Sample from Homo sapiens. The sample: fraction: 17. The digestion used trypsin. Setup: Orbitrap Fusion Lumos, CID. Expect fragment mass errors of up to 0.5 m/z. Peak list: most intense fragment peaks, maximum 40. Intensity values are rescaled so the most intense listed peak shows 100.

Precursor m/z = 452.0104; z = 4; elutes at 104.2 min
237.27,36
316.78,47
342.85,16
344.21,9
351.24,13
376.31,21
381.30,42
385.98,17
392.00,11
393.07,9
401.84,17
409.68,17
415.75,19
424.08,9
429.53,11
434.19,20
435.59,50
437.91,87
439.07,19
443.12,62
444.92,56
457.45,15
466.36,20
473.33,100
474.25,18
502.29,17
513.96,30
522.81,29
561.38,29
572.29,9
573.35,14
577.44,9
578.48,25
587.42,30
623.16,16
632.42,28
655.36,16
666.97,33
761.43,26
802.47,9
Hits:
1. [TMT6plex]-AFLAELEQNSPK[TMT6plex] (99%)
Monoisotopic mass: 1804.0136 Da; Matched intensity: 52%; Source protein: Microtubule-actin cross-linking factor 1, isoforms 1/2/3/4/5 (MACF1, Q9UPN3); Protein's organism: Homo sapiens; Observed mass: 1804.012 Da
Peak labels: 473.33 [y(2)]; 437.91 [b(6)++]; 237.27 [y(2)++]; 666.97 [b(10)++]; 587.42 [y(8)++]; 522.81 [y(7)++]; 561.38 [b(3)]; 632.42 [b(4)]; 761.43 [b(5)]; 578.48 [y(8)-H2O++]; 376.31 [y(1)]; 466.36 [y(6)++]; 474.25 [y(2) iso1]; 502.29 [b(7)++]; 401.84 [y(5)++]; 623.16 [y(9)++ or b(9)++]; 457.45 [y(6)-H2O++]; 802.47 [y(5)]